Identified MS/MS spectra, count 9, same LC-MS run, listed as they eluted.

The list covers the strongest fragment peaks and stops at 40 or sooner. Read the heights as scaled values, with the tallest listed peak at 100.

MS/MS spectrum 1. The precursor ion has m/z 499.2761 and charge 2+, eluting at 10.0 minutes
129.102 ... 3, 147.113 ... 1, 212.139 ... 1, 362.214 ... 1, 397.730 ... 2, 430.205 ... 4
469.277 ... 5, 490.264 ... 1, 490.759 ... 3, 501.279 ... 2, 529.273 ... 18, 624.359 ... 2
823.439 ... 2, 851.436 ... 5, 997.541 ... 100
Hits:
1) RSGEVPPQK: 0.90
Theoretical neutral mass: 996.5352 Da | Matched intensity: 95% | Species: Homo sapiens
Annotation: 147.113: y(1), 469.277: y(4), 430.205: b(4), 529.273: b(5), 851.436: b(8), 129.102: y(1)-H2O, 501.279: a(5), 823.439: a(8), 490.759: p-NH3++, 997.541: p

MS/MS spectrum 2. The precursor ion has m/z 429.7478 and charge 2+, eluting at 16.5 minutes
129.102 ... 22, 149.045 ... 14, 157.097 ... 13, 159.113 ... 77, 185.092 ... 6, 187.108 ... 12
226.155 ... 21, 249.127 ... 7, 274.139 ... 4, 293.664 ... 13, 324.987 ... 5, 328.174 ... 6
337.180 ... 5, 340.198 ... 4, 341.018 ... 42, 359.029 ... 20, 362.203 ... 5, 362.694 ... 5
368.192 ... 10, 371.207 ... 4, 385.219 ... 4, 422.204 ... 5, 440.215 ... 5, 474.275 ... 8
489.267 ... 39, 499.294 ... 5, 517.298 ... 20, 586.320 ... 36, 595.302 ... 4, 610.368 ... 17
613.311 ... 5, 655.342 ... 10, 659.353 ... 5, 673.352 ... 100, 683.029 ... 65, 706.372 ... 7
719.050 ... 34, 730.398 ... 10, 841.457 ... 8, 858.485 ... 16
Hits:
1) KAANPKMV: 0.90
Theoretical neutral mass: 857.4793 Da | Matched intensity: 13% | Species: Homo sapiens
Annotation: 249.127: y(2), 474.275: y(4), 659.353: y(6), 730.398: y(7), 385.219: b(4), 610.368: b(6), 371.207: b(7)++, 368.192: b(4)-NH3, 362.203: b(7)-H2O++, 362.694: b(7)-NH3++, 858.485: p

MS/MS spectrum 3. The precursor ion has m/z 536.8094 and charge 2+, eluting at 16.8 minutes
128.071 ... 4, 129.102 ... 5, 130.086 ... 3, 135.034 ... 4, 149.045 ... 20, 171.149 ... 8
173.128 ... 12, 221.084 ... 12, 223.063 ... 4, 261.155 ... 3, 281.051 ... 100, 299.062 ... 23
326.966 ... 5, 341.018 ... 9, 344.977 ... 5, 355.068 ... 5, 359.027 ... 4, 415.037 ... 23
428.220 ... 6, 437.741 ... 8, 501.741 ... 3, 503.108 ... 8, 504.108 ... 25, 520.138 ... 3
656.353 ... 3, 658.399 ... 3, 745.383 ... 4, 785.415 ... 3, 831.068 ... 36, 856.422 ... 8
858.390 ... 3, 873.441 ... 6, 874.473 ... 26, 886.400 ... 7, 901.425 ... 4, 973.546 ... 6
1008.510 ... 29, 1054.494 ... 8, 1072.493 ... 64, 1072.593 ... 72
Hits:
1) VVSENQRLK: 0.90
Theoretical neutral mass: 1071.6037 Da | Matched intensity: 10% | Species: Homo sapiens
Annotation: 658.399: y(5), 874.473: y(7), 437.741: y(7)++, 973.546: y(8), 129.102: y(1)-H2O, 130.086: y(1)-NH3, 171.149: a(2)

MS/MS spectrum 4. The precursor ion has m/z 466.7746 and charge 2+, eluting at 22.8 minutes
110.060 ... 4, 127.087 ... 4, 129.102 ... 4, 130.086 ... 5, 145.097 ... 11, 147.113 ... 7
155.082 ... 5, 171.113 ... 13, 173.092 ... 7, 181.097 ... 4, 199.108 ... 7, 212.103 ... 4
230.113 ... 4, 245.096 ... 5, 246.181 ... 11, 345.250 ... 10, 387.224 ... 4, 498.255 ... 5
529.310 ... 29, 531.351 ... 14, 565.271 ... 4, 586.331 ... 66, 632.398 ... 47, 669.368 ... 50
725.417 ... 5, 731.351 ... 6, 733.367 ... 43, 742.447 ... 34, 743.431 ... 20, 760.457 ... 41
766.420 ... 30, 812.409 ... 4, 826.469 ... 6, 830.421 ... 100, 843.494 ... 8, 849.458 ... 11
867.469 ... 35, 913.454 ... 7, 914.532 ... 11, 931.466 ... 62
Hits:
1) ATQTSVVVK: 0.99
Theoretical neutral mass: 931.5338 Da | Matched intensity: 30% | Species: Homo sapiens
Annotation: 147.113: y(1), 246.181: y(2), 345.250: y(3), 531.351: y(5), 632.398: y(6), 760.457: y(7), 173.092: b(2), 129.102: y(1)-H2O, 130.086: y(1)-NH3, 742.447: y(7)-H2O, 743.431: y(7)-NH3, 843.494: y(8)-H2O, 155.082: b(2)-H2O, 145.097: a(2), 387.224: int(TSVV)
Looks chimeric with: TPM(+15.99)GPGRTV [z=2] - 199.108: b(2), 529.310: y(5), 586.331: y(6), 733.367: y(7), 830.421: y(8)

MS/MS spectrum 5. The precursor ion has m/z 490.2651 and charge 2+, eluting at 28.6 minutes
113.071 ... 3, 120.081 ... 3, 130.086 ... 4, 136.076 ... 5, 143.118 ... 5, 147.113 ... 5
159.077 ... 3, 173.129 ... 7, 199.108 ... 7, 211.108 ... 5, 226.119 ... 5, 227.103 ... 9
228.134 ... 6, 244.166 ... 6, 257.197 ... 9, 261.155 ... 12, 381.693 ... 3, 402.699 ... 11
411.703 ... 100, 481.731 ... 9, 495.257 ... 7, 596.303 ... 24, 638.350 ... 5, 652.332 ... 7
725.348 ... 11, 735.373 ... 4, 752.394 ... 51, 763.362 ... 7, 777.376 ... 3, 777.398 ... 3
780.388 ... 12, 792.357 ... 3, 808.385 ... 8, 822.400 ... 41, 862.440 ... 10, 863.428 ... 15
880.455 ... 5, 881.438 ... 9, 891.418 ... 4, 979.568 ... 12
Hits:
1) VQNGSTFVK: 0.99
Theoretical neutral mass: 978.5134 Da | Matched intensity: 25% | Species: Homo sapiens
Annotation: 147.113: y(1), 638.350: y(6), 752.394: y(7), 880.455: y(8), 228.134: b(2), 130.086: y(1)-NH3, 735.373: y(7)-NH3, 862.440: y(8)-H2O, 863.428: y(8)-NH3, 211.108: b(2)-NH3, 120.081: imm. F

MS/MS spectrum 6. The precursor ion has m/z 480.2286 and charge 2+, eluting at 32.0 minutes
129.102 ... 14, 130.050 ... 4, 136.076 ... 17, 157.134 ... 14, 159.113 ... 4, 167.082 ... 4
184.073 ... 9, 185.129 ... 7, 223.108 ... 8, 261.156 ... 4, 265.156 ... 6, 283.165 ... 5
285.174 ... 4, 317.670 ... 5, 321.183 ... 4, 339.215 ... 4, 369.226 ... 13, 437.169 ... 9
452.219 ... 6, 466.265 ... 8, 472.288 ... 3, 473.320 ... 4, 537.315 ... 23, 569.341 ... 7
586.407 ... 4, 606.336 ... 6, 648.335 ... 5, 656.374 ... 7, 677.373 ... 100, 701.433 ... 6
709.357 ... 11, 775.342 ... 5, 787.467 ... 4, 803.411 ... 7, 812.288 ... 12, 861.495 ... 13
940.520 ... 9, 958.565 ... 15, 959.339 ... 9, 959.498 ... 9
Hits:
1) YSSAVSSKM: 0.90
Theoretical neutral mass: 958.4430 Da | Matched intensity: 10% | Species: Homo sapiens
Annotation: 452.219: y(4), 709.357: y(7), 223.108: a(2), 136.076: imm. Y
Looks chimeric with: GVM(+15.99)SPPLSR [z=2] - 472.288: y(4), 569.341: y(5), 656.374: y(6), 803.411: y(7)

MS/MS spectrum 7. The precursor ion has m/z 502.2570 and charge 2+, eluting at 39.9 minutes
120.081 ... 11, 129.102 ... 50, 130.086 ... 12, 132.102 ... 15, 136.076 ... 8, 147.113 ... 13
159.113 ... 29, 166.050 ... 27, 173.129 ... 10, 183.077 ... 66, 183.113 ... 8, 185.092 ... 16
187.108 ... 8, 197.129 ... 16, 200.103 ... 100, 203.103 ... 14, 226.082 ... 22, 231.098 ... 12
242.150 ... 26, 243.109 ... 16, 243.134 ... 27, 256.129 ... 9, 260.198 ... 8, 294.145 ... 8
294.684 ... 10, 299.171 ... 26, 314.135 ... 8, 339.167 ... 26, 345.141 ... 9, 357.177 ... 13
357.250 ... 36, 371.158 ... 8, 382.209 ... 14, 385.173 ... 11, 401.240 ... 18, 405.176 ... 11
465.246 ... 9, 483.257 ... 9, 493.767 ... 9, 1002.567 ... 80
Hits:
1) AQVTTENQL: 0.90
Theoretical neutral mass: 1002.4982 Da | Matched intensity: 37% | Species: Homo sapiens
Annotation: 132.102: y(1), 200.103: b(2), 299.171: b(3), 242.150: y(2)-H2O, 243.134: y(2)-NH3, 357.177: y(3)-NH3, 183.077: b(2)-NH3, 382.209: b(4)-H2O, 483.257: b(5)-H2O, 345.141: int(TEN)

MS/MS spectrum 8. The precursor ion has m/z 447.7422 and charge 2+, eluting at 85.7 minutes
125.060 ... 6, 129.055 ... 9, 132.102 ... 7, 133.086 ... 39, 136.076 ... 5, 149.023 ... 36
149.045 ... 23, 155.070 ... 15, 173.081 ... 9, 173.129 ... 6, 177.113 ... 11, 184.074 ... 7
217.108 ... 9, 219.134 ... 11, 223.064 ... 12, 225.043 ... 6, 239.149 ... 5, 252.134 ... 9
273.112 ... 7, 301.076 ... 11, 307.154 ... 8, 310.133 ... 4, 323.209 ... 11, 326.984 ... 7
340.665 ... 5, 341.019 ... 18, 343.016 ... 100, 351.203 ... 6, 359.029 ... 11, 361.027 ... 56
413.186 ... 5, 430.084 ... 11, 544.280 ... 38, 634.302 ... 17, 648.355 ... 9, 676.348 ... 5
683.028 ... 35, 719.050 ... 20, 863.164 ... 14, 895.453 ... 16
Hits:
1) GPPVPPMSL: 0.90
Theoretical neutral mass: 893.4681 Da | Matched intensity: 15% | Species: Homo sapiens
Annotation: 132.102: y(1), 219.134: y(2), 544.280: y(5), 252.134: b(3), 351.203: b(4), 676.348: b(7), 323.209: a(4), 648.355: a(7)

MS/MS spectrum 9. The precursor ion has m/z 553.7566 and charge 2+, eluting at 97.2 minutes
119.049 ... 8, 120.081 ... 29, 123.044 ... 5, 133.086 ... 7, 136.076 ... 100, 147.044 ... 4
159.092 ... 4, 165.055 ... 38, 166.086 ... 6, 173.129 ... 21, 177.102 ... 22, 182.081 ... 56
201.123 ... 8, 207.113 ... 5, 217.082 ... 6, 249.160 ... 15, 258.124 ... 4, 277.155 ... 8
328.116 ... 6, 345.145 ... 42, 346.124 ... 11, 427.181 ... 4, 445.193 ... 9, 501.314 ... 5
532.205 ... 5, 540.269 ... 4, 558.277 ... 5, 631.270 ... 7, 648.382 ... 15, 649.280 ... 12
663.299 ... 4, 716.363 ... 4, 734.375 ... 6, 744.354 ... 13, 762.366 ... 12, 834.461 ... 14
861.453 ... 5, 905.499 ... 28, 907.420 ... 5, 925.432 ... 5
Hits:
1) GFSEEVLYY: 0.90
Theoretical neutral mass: 1105.4968 Da | Matched intensity: 65% | Species: Homo sapiens
Annotation: 182.081: y(1), 345.145: y(2), 649.280: b(6), 762.366: b(7), 925.432: b(8), 532.205: b(5)-H2O, 631.270: b(6)-H2O, 744.354: b(7)-H2O, 907.420: b(8)-H2O, 177.102: a(2), 734.375: a(7), 217.082: int(SE), 249.160: int(LY-CO), 277.155: int(LY), 328.116: int(SEE-H2O), 346.124: int(SEE), 445.193: int(SEEV), 120.081: imm. F, 136.076: imm. Y
Looks chimeric with: TVAWFVINR [z=2] - 201.123: b(2), 501.314: y(4), 648.382: y(5), 834.461: y(6), 905.499: y(7)

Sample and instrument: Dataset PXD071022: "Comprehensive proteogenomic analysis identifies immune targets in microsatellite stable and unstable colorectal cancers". Source organism: Homo sapiens. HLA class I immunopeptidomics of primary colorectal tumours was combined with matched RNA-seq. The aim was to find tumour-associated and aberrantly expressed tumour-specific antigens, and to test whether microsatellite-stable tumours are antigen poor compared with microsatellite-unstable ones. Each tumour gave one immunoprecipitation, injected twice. Conditions of this sample: material: primary tumor tissue (colon); clinical group: gastrointestinal stromal tumor; extract: HLA class I peptides (W6/32 immunoprecipitation). No enzymatic digestion preceded the measurement of these peptides. Instrument of acquisition: Orbitrap Ascend.